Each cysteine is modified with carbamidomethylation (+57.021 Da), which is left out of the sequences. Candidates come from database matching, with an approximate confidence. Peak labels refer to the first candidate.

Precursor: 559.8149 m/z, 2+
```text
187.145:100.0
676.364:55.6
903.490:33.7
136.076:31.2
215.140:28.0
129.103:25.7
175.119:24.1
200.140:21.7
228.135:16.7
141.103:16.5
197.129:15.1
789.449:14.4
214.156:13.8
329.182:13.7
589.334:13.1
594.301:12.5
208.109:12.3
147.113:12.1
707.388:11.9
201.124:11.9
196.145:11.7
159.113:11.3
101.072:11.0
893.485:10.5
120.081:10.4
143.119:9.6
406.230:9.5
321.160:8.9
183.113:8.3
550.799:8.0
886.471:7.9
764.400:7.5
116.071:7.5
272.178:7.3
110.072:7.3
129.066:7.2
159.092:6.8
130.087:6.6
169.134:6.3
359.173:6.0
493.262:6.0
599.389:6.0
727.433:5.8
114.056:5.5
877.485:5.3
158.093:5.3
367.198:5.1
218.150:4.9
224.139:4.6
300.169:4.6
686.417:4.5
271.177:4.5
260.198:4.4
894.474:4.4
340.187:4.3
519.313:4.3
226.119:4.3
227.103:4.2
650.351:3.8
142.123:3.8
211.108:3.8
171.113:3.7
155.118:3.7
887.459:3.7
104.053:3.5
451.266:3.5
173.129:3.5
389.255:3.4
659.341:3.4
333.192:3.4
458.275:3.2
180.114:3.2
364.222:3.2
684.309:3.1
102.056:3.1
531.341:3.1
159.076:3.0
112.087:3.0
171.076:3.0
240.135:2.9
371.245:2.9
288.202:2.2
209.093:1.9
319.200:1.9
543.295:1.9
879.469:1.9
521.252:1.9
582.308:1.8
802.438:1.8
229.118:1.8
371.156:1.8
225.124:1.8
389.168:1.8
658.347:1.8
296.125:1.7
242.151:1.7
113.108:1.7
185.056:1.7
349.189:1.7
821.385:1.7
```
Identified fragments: 147.113 = y1 +K | 218.150 = y2 +A | 319.200 = y3 +T | 406.230 = y4 +S | 519.313 = y5 +I | 650.351 = y6 +M | 764.400 = y7 +N | 877.485 = y8 +I | 242.151 = b2 +QI | 129.103 = y1-H2O | 130.087 = y1-NH3 | 200.140 = y2-H2O | 201.124 = y2-NH3 | 224.139 = b2-H2O | 225.124 = b2-NH3 | 451.266 = b4-H2O | 582.308 = b5-H2O | 101.072 = a1 | 214.156 = a2 | 104.053 = Imm-M
Best match: QIINMISTAK
Conf.: 90%
Mods: none | Elemental formula: C48H87N13O15S | Calculated monoisotopic mass: 1117.6165 Da | Error: -1.1 ppm | Bonds covered: 8 of 9 | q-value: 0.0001 | From protein: Replication factor C subunit 1 (NCU06767, Q7SCC0) | Protein's organism: Neurospora crassa | Measured neutral mass: 1117.615 Da | Order not fixed by the main ion series: Q1-I2

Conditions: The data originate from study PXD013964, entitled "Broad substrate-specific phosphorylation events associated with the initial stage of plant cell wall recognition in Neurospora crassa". In terms of species, the sample is from Neurospora crassa. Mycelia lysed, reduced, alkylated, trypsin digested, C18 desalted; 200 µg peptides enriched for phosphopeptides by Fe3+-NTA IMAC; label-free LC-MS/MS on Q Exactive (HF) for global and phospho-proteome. The sample: strain: FGSC 2489; genotype: wild type; medium: Vogel's salts, pre-grown on 2% sucrose; treatment: cellobiose; dose: 0.5%; time: 2 minute. Proteolysis: trypsin.